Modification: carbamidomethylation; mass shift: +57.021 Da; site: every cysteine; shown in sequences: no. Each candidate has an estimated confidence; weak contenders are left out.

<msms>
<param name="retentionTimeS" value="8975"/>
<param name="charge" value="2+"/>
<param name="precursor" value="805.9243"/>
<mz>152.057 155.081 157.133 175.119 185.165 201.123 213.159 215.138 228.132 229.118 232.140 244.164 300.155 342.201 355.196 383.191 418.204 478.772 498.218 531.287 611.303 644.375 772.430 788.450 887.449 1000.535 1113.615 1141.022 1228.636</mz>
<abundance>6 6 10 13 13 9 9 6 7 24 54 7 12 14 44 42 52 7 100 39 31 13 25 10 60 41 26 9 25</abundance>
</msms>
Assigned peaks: 175.119 y1, 201.123 int ID-CO, 229.118 int ID, 232.140 y2, 300.155 int AID, 342.201 int IDL, 355.196 a4, 383.191 b4, 418.204 y4, 498.218 b5, 531.287 y5, 611.303 b6, 644.375 y6, 772.430 y7, 887.449 y8, 1000.535 y9, 1113.615 y10, 1228.636 y11
Rank 1: (pyro)-QSAIDLLDQILGEGR (confidence 99%)
Molecular formula: C69H115N19O25 | Calculated monoisotopic mass: 1609.8312 Da | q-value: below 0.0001 | Source protein: Ribosomal RNA small subunit methyltransferase B, putative (SPO3376, Q5LN36) | Precursor neutral mass: 1609.834 Da | Stretches of unproven order: Q1-I4, G12-E13

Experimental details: Species listed for the study: Alteromonas macleodii and Ruegeria pomeroyi DSS-3. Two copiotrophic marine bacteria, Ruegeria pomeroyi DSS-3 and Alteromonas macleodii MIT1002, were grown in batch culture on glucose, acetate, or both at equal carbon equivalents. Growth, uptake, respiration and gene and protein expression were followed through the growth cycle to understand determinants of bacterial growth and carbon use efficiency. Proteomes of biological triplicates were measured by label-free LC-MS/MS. Sample conditions: strain: DSS-3; material: cells; medium: acetate. Peptides were generated by digestion with trypsin. Mass spectrometer used: Orbitrap Fusion.